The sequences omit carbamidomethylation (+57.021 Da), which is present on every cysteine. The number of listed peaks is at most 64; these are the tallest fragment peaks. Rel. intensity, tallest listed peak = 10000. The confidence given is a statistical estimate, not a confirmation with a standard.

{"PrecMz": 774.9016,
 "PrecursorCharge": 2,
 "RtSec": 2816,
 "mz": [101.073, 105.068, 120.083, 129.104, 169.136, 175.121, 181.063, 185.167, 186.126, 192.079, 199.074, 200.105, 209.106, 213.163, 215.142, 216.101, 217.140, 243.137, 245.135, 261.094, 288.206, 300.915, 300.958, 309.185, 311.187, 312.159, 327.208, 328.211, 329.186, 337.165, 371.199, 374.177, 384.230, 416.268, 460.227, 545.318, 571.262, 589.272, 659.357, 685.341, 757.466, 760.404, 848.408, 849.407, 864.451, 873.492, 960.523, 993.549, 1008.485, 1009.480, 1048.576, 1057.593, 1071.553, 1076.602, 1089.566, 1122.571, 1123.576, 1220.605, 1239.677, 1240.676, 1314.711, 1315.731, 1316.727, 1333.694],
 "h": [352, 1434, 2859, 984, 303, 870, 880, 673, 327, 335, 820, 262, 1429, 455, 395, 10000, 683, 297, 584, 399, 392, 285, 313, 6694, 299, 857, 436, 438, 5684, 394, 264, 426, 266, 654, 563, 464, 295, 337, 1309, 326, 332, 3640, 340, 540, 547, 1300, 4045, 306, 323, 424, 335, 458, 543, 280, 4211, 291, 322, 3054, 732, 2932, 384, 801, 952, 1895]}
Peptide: SQLMESITNEQLR, confident
PTMs: none
Elemental formula: C63H109N19O24S
Error: +17.6 ppm
Matched intensity: 59%
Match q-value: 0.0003
Residues the ladder does not order: S1-Q2, N9-E10
Annotated peaks:
- immonium Q, 101.073
- y1+, 175.121
- b2-NH3+, 199.074
- IT internal, 215.142
- b2+, 216.101
- LM-CO internal, 217.140
- LM internal, 245.135
- ME internal, 261.094
- y2+, 288.206
- b3-NH3+, 312.159
- b3+, 329.186
- EQL internal, 371.199
- LME internal, 374.177
- y3+, 416.268
- b4+, 460.227
- b5-H2O+, 571.262
- b5+, 589.272
- y5+, 659.357
- y6+, 760.404
- y7+, 873.492
- y8+, 960.523
- y9-H2O+, 1071.553
- y9+, 1089.566
- y10+, 1220.605
- y11+, 1333.694

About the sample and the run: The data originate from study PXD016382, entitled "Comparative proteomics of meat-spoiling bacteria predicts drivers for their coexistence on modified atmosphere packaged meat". Recorded for this sample: material: bacterial cells; medium: meat simulation medium; time: exponential growth phase. Proteins were proteolysed with trypsin. The peptide ions were fragmented by HCD; the mass spectrometer was Q Exactive HF-X.